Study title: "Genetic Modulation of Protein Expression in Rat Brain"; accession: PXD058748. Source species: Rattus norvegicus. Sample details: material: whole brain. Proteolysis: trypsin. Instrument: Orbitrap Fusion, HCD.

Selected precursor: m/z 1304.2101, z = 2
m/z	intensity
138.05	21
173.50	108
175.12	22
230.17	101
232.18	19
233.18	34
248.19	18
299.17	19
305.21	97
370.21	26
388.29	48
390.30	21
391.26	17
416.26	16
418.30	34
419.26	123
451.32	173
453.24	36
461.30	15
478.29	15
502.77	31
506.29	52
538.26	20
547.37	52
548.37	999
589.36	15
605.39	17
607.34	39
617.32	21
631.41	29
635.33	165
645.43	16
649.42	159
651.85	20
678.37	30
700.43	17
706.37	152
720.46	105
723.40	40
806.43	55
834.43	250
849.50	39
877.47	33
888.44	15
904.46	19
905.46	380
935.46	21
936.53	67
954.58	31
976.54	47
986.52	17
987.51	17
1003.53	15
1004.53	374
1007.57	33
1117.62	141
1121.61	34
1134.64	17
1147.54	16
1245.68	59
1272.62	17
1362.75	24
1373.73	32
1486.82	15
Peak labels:
| m/z | ion |
|---|---|
| 299.17 | internal QAV |
| 305.21 | tag ion |
| 370.21 | internal AQAV |
| 391.26 | a1 |
| 419.26 | b1 |
| 451.32 | y1 |
| 478.29 | a2 |
| 506.29 | b2 |
| 548.37 | y2 |
| 607.34 | a3 |
| 617.32 | b3-H2O |
| 631.41 | y3-H2O |
| 635.33 | b3 |
| 649.42 | y3 |
| 678.37 | a4 |
| 706.37 | b4 |
| 720.46 | y4 |
| 806.43 | a5 |
| 834.43 | b5 |
| 849.50 | y5 |
| 877.47 | a6 |
| 888.44 | b6-NH3 |
| 905.46 | b6 |
| 936.53 | y6 |
| 976.54 | a7 |
| 986.52 | b7-H2O |
| 987.51 | b7-NH3 |
| 1004.53 | b7 |
| 1007.57 | y7 |
| 1117.62 | b8 |
| 1121.61 | y8 |
| 1245.68 | b9 |
| 1362.75 | y11 |
| 1373.73 | b11 |
| 1486.82 | b12 |
First choice: (tmtpro)-NSEAQAVIQGALNASEATPK(tmtpro)
Estimated confidence: high, 99%
Modified residues: a TMTpro tag on the N-terminus and a TMTpro tag on K20
Formula: C99[13C]14H189N27[15N]4O38
Monoisotopic mass: 2606.4161 Da
Explained intensity: 82%
Backbone bonds with an ion: 18 of 19
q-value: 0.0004
Neutral mass: 2606.406 Da